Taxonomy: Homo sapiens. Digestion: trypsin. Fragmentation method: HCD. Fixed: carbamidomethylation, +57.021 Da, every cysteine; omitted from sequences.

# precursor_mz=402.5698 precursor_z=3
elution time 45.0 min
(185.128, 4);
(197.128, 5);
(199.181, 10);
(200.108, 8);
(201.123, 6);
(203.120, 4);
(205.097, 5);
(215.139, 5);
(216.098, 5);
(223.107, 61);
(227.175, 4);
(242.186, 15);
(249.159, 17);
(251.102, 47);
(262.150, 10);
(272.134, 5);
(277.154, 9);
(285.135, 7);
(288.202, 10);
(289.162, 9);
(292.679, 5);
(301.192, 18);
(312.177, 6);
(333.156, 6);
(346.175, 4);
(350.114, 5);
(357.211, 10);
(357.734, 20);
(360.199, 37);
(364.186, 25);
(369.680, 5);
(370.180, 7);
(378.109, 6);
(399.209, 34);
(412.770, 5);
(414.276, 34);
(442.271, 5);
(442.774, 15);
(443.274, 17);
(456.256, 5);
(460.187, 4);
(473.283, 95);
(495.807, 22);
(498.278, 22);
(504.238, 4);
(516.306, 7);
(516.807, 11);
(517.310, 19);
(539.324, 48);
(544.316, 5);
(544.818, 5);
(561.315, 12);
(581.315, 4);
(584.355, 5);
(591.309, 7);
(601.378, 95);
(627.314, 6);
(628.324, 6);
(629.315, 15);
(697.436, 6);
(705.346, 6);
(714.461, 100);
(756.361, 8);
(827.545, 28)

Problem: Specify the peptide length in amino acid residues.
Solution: 11 residues in total.

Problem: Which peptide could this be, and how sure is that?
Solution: GASYILKLANR
Estimated confidence: 0.99

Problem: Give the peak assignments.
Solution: [(714.461, "y6"), (473.283, "y4"), (601.378, "y5"), (223.107, "internal SY-CO"), (539.324, "y9^2"), (251.102, "internal SY"), (360.199, "y3"), (414.276, "y7^2"), (827.545, "y7"), (364.186, "internal SYI"), (495.807, "y8^2"), (357.734, "y6^2"), (301.192, "y5^2"), (249.159, "internal YI-CO"), (242.186, "internal LK"), (199.181, "internal IL-CO"), (277.154, "internal YI"), (289.162, "y2"), (697.436, "y6-NH3"), (216.098, "b3"), (584.355, "y5-NH3"), (292.679, "y5-NH3^2"), (456.256, "y4-NH3"), (272.134, "y2-NH3"), (185.128, "internal LA"), (346.175, "internal SYI-H2O"), (227.175, "internal IL")]

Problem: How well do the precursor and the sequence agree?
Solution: The error is -4.3 ppm, given a calculated m/z of 402.5715.

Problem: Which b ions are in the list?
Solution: b3.

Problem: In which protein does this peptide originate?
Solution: Leukocyte elastase inhibitor (SERPINB1, P30740), residues 81 to 91.

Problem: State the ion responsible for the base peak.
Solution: The signal at m/z 714.461 is annotated y6: the last 6 residues (LKLANR), charge 1+.